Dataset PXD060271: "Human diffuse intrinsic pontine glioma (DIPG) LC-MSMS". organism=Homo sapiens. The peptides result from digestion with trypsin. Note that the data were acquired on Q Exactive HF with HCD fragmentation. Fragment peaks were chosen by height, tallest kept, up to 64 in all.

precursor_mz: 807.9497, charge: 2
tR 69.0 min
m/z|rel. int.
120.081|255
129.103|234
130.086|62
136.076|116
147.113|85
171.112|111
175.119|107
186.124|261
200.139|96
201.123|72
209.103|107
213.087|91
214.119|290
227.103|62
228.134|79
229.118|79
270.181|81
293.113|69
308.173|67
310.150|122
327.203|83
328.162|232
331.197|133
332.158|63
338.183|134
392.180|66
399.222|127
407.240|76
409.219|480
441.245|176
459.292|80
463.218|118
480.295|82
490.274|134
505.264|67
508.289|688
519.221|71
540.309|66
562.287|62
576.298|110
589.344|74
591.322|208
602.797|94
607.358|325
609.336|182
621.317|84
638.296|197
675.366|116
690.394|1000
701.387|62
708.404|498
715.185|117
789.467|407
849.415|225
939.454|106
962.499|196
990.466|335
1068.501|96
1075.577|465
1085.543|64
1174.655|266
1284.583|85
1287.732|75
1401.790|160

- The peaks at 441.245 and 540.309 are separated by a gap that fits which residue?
  Spacing 99.064 -> valine (V), residue mass 99.068.

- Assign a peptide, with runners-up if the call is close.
  NVNLVLLC(pam)SEKPSK
Confidence: high

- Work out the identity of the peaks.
  1075.577 -> y9; 214.119 -> b2; 1174.655 -> y10; 186.124 -> a2; 129.103 -> y1-H2O; 328.162 -> b3; 849.415 -> y7; 962.499 -> y8; 441.245 -> b4; 1401.790 -> y12; 331.197 -> y3; 310.150 -> b3-H2O; 675.366 -> y6; 147.113 -> y1; 327.203 -> int. VNL; 459.292 -> y4; 1287.732 -> y11; 519.221 -> int. C(pam)SEK; 540.309 -> b5; 701.387 -> y12²⁺; 130.086 -> y1-NH3